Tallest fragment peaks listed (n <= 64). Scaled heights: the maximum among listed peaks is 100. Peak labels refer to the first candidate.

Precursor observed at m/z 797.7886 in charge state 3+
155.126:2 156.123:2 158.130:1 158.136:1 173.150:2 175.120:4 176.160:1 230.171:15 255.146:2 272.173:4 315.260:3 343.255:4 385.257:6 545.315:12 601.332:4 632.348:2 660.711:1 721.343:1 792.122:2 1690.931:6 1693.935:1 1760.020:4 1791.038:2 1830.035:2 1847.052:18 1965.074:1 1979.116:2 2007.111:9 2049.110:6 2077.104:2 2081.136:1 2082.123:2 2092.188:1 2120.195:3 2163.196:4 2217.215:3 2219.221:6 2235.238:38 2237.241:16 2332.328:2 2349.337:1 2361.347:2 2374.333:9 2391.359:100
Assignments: 175.120 -> y(1) +R, 272.173 -> y(2) +P, 385.257 -> y(3) +L, 601.332 -> y(5) +SE, 1760.020 -> y(11), 1847.052 -> y(12) +S, 2049.110 -> y(14) +SD, 343.255 -> b(1) +[TMT6plex]-L, 545.315 -> b(3) +SD, 632.348 -> b(4) +S, 1791.038 -> b(10), 2007.111 -> b(12) +SE, 2120.195 -> b(13) +L, 255.146 -> y(2)-NH3, 1830.035 -> y(12)-NH3, 315.260 -> a(1), 1979.116 -> a(12), 2092.188 -> a(13), 792.122 -> parent-NH3^3, 2391.359 -> parent, 230.171 -> whole tag
Putative peptide: [TMT6plex]-LSDSPSMK[TMT6plex]K[TMT6plex]ESELPR
Posterior probability: 99%
Chemical formula: C95[13C]12H182N23[15N]3O32S | Calculated mass: 2390.3448 Da | Error: -0.3 ppm | Intensity explained: 65% | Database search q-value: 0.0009 | Protein's organism: Homo sapiens | Neutral mass: 2390.344 Da

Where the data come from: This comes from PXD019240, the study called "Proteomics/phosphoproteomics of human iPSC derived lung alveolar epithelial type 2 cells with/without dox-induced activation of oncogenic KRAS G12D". The sample originates from Homo sapiens. For digestion, trypsin was used. These spectra were measured on Q Exactive HF-X. Fragments with a clear isotope pattern were recalculated as singly charged ions.